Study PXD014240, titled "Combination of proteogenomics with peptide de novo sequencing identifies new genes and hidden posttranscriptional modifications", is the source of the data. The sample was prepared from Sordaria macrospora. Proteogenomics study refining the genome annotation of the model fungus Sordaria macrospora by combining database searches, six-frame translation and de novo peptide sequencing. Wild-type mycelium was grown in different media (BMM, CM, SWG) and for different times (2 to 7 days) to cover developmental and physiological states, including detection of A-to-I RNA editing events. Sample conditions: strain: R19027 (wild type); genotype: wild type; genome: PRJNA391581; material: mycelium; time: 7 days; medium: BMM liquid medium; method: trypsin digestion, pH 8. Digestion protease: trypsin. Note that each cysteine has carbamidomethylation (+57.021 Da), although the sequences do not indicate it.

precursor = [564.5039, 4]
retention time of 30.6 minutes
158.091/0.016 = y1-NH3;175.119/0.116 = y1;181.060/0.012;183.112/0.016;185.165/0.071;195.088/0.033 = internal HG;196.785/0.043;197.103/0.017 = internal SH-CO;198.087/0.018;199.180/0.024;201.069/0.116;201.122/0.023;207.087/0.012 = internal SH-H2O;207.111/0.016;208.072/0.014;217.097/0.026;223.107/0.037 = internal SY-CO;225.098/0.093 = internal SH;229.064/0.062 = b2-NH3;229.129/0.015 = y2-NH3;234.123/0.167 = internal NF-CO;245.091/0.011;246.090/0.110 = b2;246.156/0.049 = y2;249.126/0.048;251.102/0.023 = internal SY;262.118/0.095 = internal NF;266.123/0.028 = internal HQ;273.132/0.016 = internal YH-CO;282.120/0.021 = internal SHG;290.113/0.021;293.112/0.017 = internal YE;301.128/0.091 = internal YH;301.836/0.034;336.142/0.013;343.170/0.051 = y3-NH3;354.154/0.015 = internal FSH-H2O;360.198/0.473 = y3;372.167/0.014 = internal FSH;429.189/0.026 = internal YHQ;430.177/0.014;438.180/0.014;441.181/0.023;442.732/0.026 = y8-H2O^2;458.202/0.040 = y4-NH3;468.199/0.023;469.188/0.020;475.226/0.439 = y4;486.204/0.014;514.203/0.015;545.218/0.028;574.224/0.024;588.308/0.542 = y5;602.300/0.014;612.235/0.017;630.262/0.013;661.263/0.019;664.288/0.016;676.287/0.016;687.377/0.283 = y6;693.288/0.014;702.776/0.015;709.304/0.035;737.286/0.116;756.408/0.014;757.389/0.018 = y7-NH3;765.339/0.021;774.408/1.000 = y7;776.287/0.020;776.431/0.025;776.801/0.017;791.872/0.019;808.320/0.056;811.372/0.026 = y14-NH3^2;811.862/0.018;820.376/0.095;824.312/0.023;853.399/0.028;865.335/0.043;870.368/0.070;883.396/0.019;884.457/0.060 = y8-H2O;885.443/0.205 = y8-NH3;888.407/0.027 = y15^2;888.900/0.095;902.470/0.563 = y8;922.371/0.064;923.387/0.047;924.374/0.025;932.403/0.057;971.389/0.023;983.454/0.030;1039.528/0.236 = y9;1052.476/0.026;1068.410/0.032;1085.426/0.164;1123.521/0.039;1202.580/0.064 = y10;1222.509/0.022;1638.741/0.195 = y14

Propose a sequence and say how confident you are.
MNFSHGSYEYHQSVIDNAR (prob. 0.99)

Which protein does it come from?
Pyruvate kinase (SMACR_04927, A0A8S8ZME6), residues 63 to 81.